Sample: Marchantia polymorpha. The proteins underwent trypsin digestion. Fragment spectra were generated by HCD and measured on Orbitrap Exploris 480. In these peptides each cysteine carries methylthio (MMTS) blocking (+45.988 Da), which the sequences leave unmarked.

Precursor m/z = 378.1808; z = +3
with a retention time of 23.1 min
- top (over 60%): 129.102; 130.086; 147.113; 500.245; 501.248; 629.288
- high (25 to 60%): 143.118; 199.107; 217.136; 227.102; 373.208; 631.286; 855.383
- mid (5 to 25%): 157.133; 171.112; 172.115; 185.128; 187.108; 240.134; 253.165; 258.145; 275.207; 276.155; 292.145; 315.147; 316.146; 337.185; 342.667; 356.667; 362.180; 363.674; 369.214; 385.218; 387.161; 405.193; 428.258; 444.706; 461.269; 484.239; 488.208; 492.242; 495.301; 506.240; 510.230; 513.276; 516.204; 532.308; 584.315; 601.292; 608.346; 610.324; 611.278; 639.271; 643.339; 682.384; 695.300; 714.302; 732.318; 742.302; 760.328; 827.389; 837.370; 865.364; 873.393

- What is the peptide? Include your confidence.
  MLRDDEPEK [secure]

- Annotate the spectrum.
  y1 at 147.113, y2 at 276.155, y3 at 373.208, y3^2 at 187.108, y7^2 at 444.706, y8^2 at 501.248, b5 at 631.286, b5^2 at 316.146, b6 at 760.328, y1-H2O at 129.102, y1-NH3 at 130.086, y2-H2O at 258.145, y4-H2O at 484.239, y8-H2O^2 at 492.242, a2 at 217.136, internal LRD at 385.218, internal RDD at 387.161, internal LRDD at 500.245, internal RDDE at 516.204

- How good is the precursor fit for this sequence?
  The error is -2.2 ppm, given a calculated m/z of 378.1816.

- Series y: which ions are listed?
  y1, y2, y3, y7 and y8.

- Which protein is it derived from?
  Large ribosomal subunit protein uL18 C-terminal eukaryotes domain-containing protein (AXG93_406s1560, A0A176VBC0), residues 233 to 241; it is shared, with other genes numbering 1.